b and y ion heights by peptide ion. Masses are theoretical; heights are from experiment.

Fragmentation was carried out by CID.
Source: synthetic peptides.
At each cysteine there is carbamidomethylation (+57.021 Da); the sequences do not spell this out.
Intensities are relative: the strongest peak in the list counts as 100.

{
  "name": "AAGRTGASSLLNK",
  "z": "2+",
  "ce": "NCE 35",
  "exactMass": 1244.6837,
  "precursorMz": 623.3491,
  "mass_to_charge": [200.1030,261.1557,331.1976,356.2041,366.7162,374.2398,380.1908,436.7329,457.2518,487.3239,493.2749,514.2732,523.8013,550.2964,552.3120,574.3559,585.3104,587.8306,661.3879,672.3423,732.4250,759.3744,789.4465,872.4584,890.4942,985.5425,1046.5953,1099.5854,1103.6167],
  "I": [5.0,22.0,14.0,6.0,1.0,12.0,1.0,6.0,2.0,9.0,4.0,6.0,16.0,6.0,9.0,4.0,10.0,2.0,4.0,7.0,31.0,14.0,4.0,55.0,7.0,100.0,8.0,35.0,1.0],
  "label": ["b(3)","y(2)","y(6)²⁺","b(4)","y(7)²⁺","y(3)","b(9)²⁺","b(10)²⁺","b(5)","y(4)","b(11)²⁺","b(6)","y(10)²⁺","b(12)²⁺","y(11)²⁺","y(5)","b(7)","y(12)²⁺","y(6)","b(8)","y(7)","b(9)","y(8)","b(10)","y(9)","b(11)","y(10)","b(12)","y(11)"]
}

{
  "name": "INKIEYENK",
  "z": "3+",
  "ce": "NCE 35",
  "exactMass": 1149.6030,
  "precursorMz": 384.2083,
  "mass_to_charge": [228.1343,261.1557,277.1345,299.6816,356.2292,390.1983,445.7346,462.2453,469.3133,502.7560,519.2667,553.2617,598.3559,682.3043,795.3883],
  "I": [3.0,7.0,8.0,3.0,3.0,2.0,3.0,29.0,1.0,2.0,100.0,11.0,2.0,3.0,4.0],
  "label": ["b(2)","y(2)","y(4)²⁺","b(5)²⁺","b(3)","y(3)","b(7)²⁺","y(7)²⁺","b(4)","b(8)²⁺","y(8)²⁺","y(4)","b(5)","y(5)","y(6)"]
}

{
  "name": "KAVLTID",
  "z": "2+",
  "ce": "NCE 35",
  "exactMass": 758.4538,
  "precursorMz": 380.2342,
  "mass_to_charge": [134.0448,200.1394,247.1288,299.2078,313.7154,348.1765,412.2918,461.2606,513.3395,560.3290,626.4236],
  "I": [26.0,2.0,12.0,9.0,6.0,13.0,19.0,12.0,20.0,2.0,100.0],
  "label": ["y(1)","b(2)","y(2)","b(3)","b(6)²⁺","y(3)","b(4)","y(4)","b(5)","y(5)","b(6)"]
}

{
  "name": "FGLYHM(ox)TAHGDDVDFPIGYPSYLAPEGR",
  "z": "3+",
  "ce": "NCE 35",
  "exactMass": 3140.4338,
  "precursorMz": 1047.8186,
  "mass_to_charge": [361.1830,446.7298,458.2358,481.2445,529.2729,537.7449,623.7691,642.3569,681.2826,710.3670,730.8168,765.3389,783.9012,788.3303,805.4203,861.8645,866.3865,890.9489,892.4523,910.3909,937.4236,966.9329,989.5051,995.4436,1074.4825,1076.9753,1103.0160,1131.5040,1152.5684,1169.0177,1189.0583,1209.5898,1246.5310,1250.5493,1307.0914,1322.6740,1342.6100,1361.5579,1419.7267,1469.1792,1484.1683,1566.7952,1575.6533,1681.8220,1722.7217,1780.8905],
  "I": [2.0,1.0,13.0,2.0,12.0,2.0,2.0,4.0,2.0,16.0,9.0,2.0,16.0,34.0,2.0,80.0,14.0,6.0,4.0,13.0,2.0,39.0,100.0,49.0,6.0,75.0,4.0,3.0,15.0,7.0,1.0,41.0,3.0,3.0,28.0,8.0,35.0,4.0,39.0,1.0,3.0,10.0,12.0,7.0,20.0,1.0],
  "label": ["y(3)","y(8)²⁺","y(4)","b(4)","y(5)","b(9)²⁺","b(11)²⁺","y(6)","b(12)²⁺","y(13)²⁺","b(13)²⁺","b(6)","y(14)²⁺","b(14)²⁺","y(7)","b(15)²⁺","b(7)","y(16)²⁺","y(8)","b(16)²⁺","b(8)","b(17)²⁺","y(9)","b(18)²⁺","b(9)","b(19)²⁺","y(20)²⁺","b(10)","y(10)","b(21)²⁺","y(22)²⁺","y(11)","b(11)","b(22)²⁺","b(23)²⁺","y(12)","b(24)²⁺","b(12)","y(13)","y(26)²⁺","b(27)²⁺","y(14)","b(14)","y(15)","b(15)","y(16)"]
}

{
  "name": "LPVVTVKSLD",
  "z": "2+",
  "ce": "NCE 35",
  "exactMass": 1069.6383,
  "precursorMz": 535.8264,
  "mass_to_charge": [211.1441,247.1288,281.1658,310.2125,334.1609,369.2496,381.2238,409.2809,412.7657,430.7580,462.2558,469.3077,479.2844,510.3286,561.3243,609.3970,662.3719,737.4920,761.4404,824.5240,860.5088,937.6081,957.5615],
  "I": [10.0,2.0,12.0,13.0,2.0,2.0,11.0,14.0,3.0,2.0,13.0,7.0,100.0,15.0,14.0,8.0,53.0,7.0,44.0,4.0,32.0,6.0,5.0],
  "label": ["b(2)","y(2)","y(5)²⁺","b(3)","y(3)","b(7)²⁺","y(7)²⁺","b(4)","b(8)²⁺","y(8)²⁺","y(4)","b(9)²⁺","y(9)²⁺","b(5)","y(5)","b(6)","y(6)","b(7)","y(7)","b(8)","y(8)","b(9)","y(9)"]
}